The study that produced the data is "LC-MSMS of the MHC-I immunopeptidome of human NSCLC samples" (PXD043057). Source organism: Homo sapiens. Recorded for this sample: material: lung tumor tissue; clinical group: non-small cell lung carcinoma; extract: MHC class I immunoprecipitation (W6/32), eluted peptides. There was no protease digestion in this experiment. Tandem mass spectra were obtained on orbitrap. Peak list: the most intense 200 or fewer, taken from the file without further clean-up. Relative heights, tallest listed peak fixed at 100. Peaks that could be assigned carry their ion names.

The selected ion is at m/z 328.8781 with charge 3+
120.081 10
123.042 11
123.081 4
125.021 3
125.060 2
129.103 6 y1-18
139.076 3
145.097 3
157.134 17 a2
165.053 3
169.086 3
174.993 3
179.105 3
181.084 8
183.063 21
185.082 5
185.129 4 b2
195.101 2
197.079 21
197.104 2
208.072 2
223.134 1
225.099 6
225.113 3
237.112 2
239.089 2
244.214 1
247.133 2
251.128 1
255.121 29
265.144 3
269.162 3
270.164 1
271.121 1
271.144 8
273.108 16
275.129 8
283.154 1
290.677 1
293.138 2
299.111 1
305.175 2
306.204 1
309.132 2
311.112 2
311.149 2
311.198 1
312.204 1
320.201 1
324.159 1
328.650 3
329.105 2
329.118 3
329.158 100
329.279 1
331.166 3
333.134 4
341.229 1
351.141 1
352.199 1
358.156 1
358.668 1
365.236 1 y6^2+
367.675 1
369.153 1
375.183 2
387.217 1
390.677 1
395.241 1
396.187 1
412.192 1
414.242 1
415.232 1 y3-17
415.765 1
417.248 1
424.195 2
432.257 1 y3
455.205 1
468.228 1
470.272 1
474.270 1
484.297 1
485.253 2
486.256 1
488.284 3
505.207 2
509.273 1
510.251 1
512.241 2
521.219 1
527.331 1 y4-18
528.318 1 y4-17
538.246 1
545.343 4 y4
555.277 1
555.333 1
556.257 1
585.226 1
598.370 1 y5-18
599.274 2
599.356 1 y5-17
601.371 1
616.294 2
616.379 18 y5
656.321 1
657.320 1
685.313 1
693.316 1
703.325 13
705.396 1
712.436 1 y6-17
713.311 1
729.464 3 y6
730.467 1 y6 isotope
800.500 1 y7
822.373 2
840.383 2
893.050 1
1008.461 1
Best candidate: AIALALREK, confident, 99%
Mass error: -0.3 ppm; Share of listed intensity explained: 13%; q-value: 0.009; Organism: Homo sapiens; Precursor neutral mass: 983.612 Da; Order taken from the database: A1-I2, R7-K9